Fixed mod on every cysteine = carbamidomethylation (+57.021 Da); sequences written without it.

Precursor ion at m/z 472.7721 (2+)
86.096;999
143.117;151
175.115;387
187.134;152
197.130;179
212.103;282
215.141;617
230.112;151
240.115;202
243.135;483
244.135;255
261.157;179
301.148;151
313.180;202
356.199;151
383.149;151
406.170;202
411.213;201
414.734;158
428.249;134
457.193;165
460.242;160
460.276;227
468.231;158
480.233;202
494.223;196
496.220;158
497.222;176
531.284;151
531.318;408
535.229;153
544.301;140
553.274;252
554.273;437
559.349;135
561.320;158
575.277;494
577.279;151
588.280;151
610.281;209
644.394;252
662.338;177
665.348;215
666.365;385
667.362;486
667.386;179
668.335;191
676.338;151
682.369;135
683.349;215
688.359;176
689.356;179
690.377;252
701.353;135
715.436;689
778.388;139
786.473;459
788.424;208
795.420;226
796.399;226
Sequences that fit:
* ASAALAALEK (confident)
Mods: none | Calculated monoisotopic mass: 943.5338 Da | Precursor error: -4.4 ppm | Intensity explained: 25% | Source protein: Spermatid perinuclear RNA-binding protein (STRBP, Q96SI9) | Species: Homo sapiens
Peak labels: 86.096: L/I immonium, 212.103: b3-H2O+, 230.112: b3+, 301.148: b4+, 428.249: y9-H2O++, 460.276: y4+, 531.318: y5+, 644.394: y6+, 715.436: y7+, 786.473: y8+

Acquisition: The sample originates from Homo sapiens. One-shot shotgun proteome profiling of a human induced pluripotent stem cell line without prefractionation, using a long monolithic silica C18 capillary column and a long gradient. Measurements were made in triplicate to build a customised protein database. For digestion, trypsin was used. Measured on TripleTOF 5600.